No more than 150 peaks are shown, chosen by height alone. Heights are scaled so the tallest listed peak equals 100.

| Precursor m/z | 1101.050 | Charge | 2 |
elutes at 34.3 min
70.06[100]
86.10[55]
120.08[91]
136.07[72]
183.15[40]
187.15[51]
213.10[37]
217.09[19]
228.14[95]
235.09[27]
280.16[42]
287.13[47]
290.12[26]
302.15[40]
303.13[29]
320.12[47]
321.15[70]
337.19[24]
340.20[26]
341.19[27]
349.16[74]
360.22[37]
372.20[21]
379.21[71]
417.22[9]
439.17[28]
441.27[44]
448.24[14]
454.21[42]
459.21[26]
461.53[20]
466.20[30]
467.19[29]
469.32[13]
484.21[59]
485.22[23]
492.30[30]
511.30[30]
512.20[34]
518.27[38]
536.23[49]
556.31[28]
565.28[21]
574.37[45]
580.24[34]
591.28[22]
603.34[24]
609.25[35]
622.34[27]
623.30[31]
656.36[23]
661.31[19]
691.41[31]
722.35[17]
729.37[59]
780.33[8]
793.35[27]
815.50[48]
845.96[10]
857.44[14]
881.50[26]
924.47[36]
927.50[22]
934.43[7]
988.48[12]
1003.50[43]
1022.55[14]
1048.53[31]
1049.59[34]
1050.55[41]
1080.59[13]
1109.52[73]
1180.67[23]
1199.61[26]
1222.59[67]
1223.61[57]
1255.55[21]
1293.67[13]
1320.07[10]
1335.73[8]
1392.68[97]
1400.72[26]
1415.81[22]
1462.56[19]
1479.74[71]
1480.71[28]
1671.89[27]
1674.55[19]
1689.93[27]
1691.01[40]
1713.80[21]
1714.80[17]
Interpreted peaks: immonium P (70.06); immonium L/I (86.10); immonium F (120.08); immonium Y (136.07); b4 (349.16); y3 (379.21); y4 (492.30); b5 (512.20); b6-H2O (591.28); b6 (609.25); y5 (623.30); b7 (722.35); y8 (924.47); y20-H2O 2+ (1048.53); y10 (1109.52); y11 (1222.59); y11 iso1 (1223.61); y12 (1335.73); b14 (1392.68); b15 (1479.74); y16-H2O (1671.89); y16 (1689.93)
Proposed peptide: SGGFYPISGILANDSVMLTMK - 0.99
Explained intensity: 35% | Backbone bonds with an ion: 13 of 20 | Measured neutral mass: 2200.085 Da | Termini: one end was not made by the enzyme | Order not shown by the fragments: S1-F4, S8-G9, A12-N13, T19-K21

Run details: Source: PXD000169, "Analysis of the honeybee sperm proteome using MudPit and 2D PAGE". The sample analysed here came from Apis mellifera. Sample details: material: sperm; time: adult male, 2-3 weeks after emergence; method: MudPIT, strong cation exchange then C18, Agilent QTOF. The peptides result from digestion with trypsin.